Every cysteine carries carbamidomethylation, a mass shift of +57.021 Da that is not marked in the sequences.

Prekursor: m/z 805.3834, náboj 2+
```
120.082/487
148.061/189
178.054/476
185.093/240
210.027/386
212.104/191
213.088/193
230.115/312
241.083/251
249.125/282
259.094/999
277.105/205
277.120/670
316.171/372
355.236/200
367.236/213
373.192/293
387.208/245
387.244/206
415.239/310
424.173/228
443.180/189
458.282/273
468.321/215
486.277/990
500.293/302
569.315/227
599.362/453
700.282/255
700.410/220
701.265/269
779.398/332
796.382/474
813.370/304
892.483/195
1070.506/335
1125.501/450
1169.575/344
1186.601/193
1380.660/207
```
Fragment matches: 148.061 y1 +E, 277.105 y2 +E, 424.173 y3 +F, 779.398 y6 +KQV, 892.483 y7 +L, 1380.660 y11, 230.115 b2 +QT, 1186.601 b10, 259.094 y2-H2O, 212.104 b2-H2O, 213.088 b2-NH3, 443.180 b4-NH3, 700.282 b6-H2O, 701.265 b6-NH3, 813.370 b7-H2O, 1070.506 b9-NH3, 1169.575 b10-NH3, 796.382 precursor-H2O(2+), 249.125 internal-FE-CO, 277.120 internal-FE, 120.082 immonium F
Call: QTTEEELKQVFEE
Probability correct: 99%
PTMs: none; Calculated mass: 1608.7519 Da; Share of listed intensity explained: 52%; Cleavages seen: 6 of 12; Protein match: RNA binding protein (rdb1, Q1PYP7); Protein's organism: Kuenenia stuttgartiensis; Specificity: one end was not made by the enzyme; Residues whose order the peaks leave open: Q1-T2, T3-E6, K8-V10

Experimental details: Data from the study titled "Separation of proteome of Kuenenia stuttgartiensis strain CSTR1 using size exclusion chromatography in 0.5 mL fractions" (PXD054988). Origin (species): Candidatus Kuenenia stuttgartensis. Recorded for this sample: run type: fraction series; strain: CSTR1; material: cell extract; extract: size exclusion fraction F4 (0.5 mL); fraction: F4. Proteolytic enzyme: trypsin. Spectra from Orbitrap Fusion, fragmentation method HCD.